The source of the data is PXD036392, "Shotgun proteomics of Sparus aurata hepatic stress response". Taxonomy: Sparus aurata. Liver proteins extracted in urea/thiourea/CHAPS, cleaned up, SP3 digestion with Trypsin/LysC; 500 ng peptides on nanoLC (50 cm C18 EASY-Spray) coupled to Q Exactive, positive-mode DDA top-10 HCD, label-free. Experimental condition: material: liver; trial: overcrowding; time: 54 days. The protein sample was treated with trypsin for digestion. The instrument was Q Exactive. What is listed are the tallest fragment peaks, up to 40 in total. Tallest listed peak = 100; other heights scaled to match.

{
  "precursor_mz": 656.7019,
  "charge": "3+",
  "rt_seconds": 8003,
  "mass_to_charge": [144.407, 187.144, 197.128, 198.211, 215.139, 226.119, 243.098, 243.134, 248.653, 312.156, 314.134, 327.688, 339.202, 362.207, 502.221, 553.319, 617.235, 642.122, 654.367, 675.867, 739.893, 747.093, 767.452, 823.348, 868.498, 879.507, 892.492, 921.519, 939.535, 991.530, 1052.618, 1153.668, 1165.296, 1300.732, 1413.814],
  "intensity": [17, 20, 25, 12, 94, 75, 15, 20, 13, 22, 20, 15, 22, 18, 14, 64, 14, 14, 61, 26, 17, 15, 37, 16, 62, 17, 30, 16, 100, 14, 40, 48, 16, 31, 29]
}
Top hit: EISPQLFTIATLTGHAIR
Reliability: secure, 99%
PTMs: none; Calculated mass: 1967.0840 Da; Mass error: -0.1 ppm; Backbone bonds with an ion: 11 of 17; Precursor neutral mass: 1967.084 Da; Order not shown by the fragments: E1-I2, S3-Q5, H15-R18
Matched peaks: 939.535 = y9, 215.139 = a2, 226.119 = PQ internal, 553.319 = y5, 868.498 = y8, 654.367 = y6, 1153.668 = y11, 1052.618 = y10, 767.452 = y7, 1300.732 = y12, 1413.814 = y13, 312.156 = b3-H2O, 339.202 = PQL internal, 243.134 = b2, 362.207 = LFT internal, 921.519 = y9-H2O, 327.688 = y6++, 248.653 = y4++